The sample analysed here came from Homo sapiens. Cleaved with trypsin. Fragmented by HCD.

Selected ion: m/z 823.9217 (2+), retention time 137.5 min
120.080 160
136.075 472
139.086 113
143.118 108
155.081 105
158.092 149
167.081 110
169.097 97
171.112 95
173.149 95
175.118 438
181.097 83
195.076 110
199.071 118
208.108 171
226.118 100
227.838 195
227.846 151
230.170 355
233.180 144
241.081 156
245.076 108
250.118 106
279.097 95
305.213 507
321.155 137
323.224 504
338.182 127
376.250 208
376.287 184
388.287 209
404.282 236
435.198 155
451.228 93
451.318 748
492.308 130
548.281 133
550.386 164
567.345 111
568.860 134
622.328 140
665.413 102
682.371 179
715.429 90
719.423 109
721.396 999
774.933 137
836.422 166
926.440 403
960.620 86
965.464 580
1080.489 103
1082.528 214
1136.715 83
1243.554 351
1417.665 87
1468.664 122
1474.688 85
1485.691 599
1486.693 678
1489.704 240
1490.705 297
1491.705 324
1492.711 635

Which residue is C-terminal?
Arginine, written R.

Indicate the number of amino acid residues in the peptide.
Length: 11 residues.

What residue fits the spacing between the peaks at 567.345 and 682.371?
The spacing of 115.026 matches aspartate (D), whose residue mass is 115.027.

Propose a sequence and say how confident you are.
[+304.2071]-VYDEDVGINYR
Chance of being right: 0.99
Also possible: none in contention

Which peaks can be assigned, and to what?
mz,ion
175.118,y1
338.182,y2
622.328,y5
721.396,y6
836.422,y7
965.464,y8
1080.489,y9
1243.554,y10
404.282,b1
567.345,b2
682.371,b3
926.440,b5
1082.528,b7
158.092,y1-NH3
321.155,y2-NH3
435.198,y3-NH3
548.281,y4-NH3
376.287,a1
136.075,imm(Y)
305.213,cleaved tag

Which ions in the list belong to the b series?
b1, b2, b3, b5 and b7.

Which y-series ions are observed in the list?
y1, y2, y5, y6, y7, y8, y9 and y10.

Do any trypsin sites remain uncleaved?
None.